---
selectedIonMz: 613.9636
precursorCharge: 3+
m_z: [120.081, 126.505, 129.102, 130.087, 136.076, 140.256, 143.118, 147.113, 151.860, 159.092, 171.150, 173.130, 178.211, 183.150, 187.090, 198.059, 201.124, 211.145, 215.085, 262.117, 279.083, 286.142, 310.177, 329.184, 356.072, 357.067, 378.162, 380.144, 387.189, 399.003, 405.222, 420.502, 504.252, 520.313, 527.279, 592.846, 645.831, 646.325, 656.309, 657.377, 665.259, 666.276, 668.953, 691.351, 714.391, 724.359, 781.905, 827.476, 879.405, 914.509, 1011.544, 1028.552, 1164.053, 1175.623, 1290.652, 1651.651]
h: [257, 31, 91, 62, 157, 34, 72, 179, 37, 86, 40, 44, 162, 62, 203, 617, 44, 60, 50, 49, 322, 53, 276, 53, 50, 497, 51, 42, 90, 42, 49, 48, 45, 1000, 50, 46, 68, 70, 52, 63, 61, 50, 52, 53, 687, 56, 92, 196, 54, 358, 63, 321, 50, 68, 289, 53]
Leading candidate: M(ox)MTGIDFNSIGHPIYK - tentative, 60%; MM(ox)TGIDFNSIGHPIYK - doubtful, 35%
Measured neutral mass: 1838.869 Da
Peak labels, assuming the first: [(120.081, "immonium F"), (129.102, "y1-H2O"), (130.087, "y1-NH3"), (136.076, "immonium Y"), (147.113, "y1"), (173.130, "internal SI-CO"), (183.150, "internal PI-CO"), (201.124, "internal SI"), (211.145, "internal PI"), (215.085, "b2-CH4SO"), (262.117, "internal FN"), (279.083, "b2"), (286.142, "internal GID"), (310.177, "y2"), (387.189, "internal TGID"), (405.222, "internal IGHP"), (520.313, "y4"), (645.831, "y11²⁺"), (657.377, "y5"), (665.259, "b6"), (714.391, "y6"), (827.476, "y7"), (914.509, "y8"), (1028.552, "y9"), (1175.623, "y10"), (1290.652, "y11")]

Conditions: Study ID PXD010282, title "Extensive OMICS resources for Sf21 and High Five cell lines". Species listed for the study: Spodoptera frugiperda and Trichoplusia ni. Cell pellets lysed by sonication in RapiGest, reduced/alkylated, TCA precipitated, LysC/trypsin digested, HLB desalted, offline high-pH RP fractionation into 10 pooled fractions; nanoLC-MS/MS DDA HCD on Orbitrap Fusion Lumos. The sample: strain: High Five; material: cells; extract: tryptic peptides, high pH reversed-phase prefractionated; method: MaxQuant Andromeda peak list, HCD FTMS. The digest was prepared with trypsin. The software merged each recognised isotope cluster into one peak at charge 1.